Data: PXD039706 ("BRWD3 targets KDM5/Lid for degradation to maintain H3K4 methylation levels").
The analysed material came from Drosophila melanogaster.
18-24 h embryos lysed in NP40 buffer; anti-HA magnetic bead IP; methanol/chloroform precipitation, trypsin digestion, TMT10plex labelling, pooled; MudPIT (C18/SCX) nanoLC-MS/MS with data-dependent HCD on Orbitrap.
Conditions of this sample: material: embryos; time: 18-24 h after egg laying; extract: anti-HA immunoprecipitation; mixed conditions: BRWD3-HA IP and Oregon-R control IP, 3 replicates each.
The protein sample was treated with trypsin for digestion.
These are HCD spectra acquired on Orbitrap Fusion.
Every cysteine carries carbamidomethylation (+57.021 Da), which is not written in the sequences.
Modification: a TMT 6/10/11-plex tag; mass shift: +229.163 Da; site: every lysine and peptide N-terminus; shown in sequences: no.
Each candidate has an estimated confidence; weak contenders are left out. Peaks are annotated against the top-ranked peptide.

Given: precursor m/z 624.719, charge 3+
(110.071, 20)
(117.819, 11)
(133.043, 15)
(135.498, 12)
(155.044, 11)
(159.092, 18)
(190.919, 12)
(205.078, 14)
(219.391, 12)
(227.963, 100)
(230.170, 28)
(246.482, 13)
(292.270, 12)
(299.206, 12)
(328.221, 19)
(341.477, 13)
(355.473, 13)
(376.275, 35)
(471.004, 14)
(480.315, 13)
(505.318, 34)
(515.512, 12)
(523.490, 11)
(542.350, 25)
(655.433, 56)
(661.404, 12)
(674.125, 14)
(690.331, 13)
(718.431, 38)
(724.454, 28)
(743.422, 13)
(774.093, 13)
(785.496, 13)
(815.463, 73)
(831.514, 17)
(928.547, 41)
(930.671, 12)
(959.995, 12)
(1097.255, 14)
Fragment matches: 133.043 (imm C(cam)), 230.170 (tag ion), 376.275 (y1), 505.318 (y2), 542.350 (b3), 655.433 (b4), 661.404 (y4), 718.431 (y5), 815.463 (b5), 831.514 (y6), 928.547 (b6)
First choice: QAILCLLLGGVEK
Confidence: high
Mods: only the fixed ones
Formula: C79[13C]8H152N18[15N]2O22S
Share of listed intensity explained: 44%
Protein match: DNA replication licensing factor Mcm3 (Mcm3, Q9XYU1)
Taxon: Drosophila melanogaster
Observed mass: 1871.135 Da
Order taken from the database: Q1-I3, G10-V11